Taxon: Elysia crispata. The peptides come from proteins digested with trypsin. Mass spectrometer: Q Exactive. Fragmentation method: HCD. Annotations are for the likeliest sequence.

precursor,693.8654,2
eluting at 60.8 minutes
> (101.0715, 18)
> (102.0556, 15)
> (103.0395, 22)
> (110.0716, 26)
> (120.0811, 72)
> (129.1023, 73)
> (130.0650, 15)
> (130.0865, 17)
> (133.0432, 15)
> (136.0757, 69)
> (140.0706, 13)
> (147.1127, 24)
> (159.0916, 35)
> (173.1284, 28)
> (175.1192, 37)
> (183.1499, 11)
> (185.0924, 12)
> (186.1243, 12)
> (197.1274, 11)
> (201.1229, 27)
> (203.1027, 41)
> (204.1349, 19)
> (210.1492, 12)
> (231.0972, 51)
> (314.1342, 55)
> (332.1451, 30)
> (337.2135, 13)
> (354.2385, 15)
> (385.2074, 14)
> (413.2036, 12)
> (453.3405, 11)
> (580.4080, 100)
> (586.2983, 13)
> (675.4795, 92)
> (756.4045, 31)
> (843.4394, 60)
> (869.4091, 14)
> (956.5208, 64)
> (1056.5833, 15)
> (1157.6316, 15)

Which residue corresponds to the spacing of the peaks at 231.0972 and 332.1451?
Difference 101.0479, in line with threonine (T) (residue mass 101.0477).

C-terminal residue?
Arginine, written R.

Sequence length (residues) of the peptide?
12 residues in total.

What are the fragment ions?
y1 +R 175.1192
y4 +TFY 586.2983
y6 +GL 756.4045
y7 +S 843.4394
y8 +L 956.5208
b2 +TE 231.0972
b3 +T 332.1451
b3-H2O 314.1342
b4-H2O 413.2036
a2 203.1027
internal TV-CO 173.1284
internal TV 201.1229
Imm-E 102.0556
Imm-F 120.0811
Imm-Y 136.0757

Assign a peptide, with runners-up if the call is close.
  TETVLSGLTFYR | 0.99

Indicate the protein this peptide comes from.
Hyaluronoglucosaminidase (RRG08_043861, A0AAE1CMW7), residues 686 to 697.